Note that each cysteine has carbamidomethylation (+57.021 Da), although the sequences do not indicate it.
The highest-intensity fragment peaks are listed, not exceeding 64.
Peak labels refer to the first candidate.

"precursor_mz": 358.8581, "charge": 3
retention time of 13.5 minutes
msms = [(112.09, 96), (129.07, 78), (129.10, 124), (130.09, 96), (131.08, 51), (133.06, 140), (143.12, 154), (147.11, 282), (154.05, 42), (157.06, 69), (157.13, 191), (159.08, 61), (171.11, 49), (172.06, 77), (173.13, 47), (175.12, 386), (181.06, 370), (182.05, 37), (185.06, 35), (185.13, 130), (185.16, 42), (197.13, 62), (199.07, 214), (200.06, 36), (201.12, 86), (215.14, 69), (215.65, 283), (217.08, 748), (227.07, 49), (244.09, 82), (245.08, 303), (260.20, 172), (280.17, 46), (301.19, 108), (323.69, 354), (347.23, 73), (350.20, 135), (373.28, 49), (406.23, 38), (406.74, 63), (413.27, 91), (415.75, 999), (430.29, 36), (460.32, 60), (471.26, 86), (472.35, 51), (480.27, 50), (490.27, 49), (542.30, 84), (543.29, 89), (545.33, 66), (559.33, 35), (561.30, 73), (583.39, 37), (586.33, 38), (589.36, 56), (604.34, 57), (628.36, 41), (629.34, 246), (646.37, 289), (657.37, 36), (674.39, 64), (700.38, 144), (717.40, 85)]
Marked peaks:
175.12: y1 +R
430.29: y3 +VR
215.65: y3++
559.33: y4 +E
280.17: y4++
323.69: y5++ +S
717.40: y6 +A
415.75: y7++ +L
480.27: y8++ +E
245.08: b2 +DE
413.27: y3-NH3
542.30: y4-NH3
628.36: y5-H2O
629.34: y5-NH3
700.38: y6-NH3
350.20: y6-H2O++
406.74: y7-H2O++
471.26: y8-H2O++
227.07: b2-H2O
217.08: a2
131.08: int AS-CO
157.13: int LA-CO
159.08: int AS
185.13: int LA
112.09: imm(R-NH3)
Candidate: DELASEVRR (very strong)
Molecular formula: C43H75N15O17; Calculated monoisotopic mass: 1073.5465 Da; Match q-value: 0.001; Source protein: Triacylglycerol hydrolase DDHD2 (DDHD2, O94830); Neutral mass: 1073.552 Da; Peptide ends: one end was not made by the enzyme; Stretches of unproven order: V7-R8

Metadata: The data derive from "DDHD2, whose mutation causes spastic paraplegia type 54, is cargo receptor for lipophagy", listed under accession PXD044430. This sample is of Homo sapiens origin. Conditions of this sample: strain: 293T; material: cell lysate; genotype: FLAG-DDHD2 overexpression; treatment: oleic acid; extract: anti-FLAG immunoprecipitation. Cleaved with trypsin. Spectra were acquired by HCD fragmentation; the instrument was Orbitrap Fusion Lumos.